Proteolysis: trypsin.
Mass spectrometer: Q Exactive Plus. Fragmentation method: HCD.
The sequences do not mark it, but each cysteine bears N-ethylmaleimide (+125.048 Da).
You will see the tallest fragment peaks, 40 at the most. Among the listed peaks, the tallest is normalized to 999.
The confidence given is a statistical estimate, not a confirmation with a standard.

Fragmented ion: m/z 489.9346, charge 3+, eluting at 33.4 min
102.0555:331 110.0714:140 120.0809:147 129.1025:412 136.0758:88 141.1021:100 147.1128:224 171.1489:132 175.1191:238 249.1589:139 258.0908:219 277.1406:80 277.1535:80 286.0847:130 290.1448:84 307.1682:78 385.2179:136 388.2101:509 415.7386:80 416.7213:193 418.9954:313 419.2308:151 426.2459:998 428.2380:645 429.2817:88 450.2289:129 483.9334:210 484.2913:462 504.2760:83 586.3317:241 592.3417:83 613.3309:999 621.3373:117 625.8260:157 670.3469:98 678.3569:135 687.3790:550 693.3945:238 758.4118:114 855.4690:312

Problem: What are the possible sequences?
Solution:
  RVEVEPATGRPEK: 99%

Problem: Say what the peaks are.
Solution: imm E at 102.0555, b2-17^2 at 120.0809, y1-18 at 129.1025, y1 at 147.1128, b5^2 at 307.1682, b3 at 385.2179, y8-18^2 at 419.2308, y8^2 at 428.2380, precursor-18^3 at 483.9334, b4 at 484.2913, y5 at 586.3317, b5 at 613.3309, y6-17 at 670.3469, y6 at 687.3790, y7 at 758.4118, y8 at 855.4690

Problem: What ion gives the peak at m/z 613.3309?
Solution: The peak at m/z 613.3309 is the ion b5, which here means the first 5 residues (RVEVE), charge 1+.

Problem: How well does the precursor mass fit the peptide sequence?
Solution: Calculated m/z 489.9353 implies an error of -1.5 ppm.

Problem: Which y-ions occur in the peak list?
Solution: y1, y5, y6, y7 and y8.

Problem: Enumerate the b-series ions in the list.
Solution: b3, b4 and b5.